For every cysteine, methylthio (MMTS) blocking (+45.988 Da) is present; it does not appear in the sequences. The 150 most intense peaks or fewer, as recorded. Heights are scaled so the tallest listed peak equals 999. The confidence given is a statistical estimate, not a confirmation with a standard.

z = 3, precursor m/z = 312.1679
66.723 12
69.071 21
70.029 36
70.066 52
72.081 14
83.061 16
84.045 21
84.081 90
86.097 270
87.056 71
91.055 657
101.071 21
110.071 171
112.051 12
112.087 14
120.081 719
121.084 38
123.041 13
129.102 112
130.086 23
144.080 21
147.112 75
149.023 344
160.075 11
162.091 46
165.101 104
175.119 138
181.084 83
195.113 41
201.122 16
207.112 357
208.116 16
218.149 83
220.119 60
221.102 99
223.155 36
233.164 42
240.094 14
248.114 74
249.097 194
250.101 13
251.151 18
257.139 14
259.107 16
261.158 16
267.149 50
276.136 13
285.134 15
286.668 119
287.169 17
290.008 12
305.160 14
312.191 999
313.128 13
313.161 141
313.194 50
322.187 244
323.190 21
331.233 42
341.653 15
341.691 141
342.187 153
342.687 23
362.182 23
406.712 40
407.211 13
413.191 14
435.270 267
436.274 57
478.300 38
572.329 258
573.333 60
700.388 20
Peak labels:
ion	m/z
imm. Q-NH3	84.045
imm. L/I	86.097
imm. Q	101.071
imm. H	110.071
imm. R-NH3	112.087
imm. F	120.081
imm. F iso1	121.084
y1+	175.119
a2+	207.112
a2+ iso1	208.116
int(HI-CO)	223.155
int(IF-CO)	233.164
int(HI)	251.151
int(IF)	261.158
int(FQ)	276.136
y4++	286.668
y4++ iso1	287.169
y2-NH3+	305.160
y2+	322.187
y2+ iso1	323.190
y5-NH3++	342.187
y5-NH3++ iso1	342.687
int(FQH)	413.191
y3+	435.270
y3+ iso1	436.274
y4+	572.329
y4+ iso1	573.333
y5+	700.388
Sequence: SFQHIFR
How sure: 99%
Runners-up: n/a
Share of listed intensity explained: 44%
Protein: U3 small nucleolar RNA-associated protein 25 (UTP25, P40498)
Species: Saccharomyces cerevisiae
Residues whose order the peaks leave open: S1-F2

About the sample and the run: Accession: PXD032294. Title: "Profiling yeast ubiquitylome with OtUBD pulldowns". The biological material was derived from Saccharomyces cerevisiae. Sample conditions: material: whole cell lysate, affinity pulldown eluate; medium: YPD; time: mid-exponential phase. Digestion protease: trypsin. Which instrument? Q Exactive.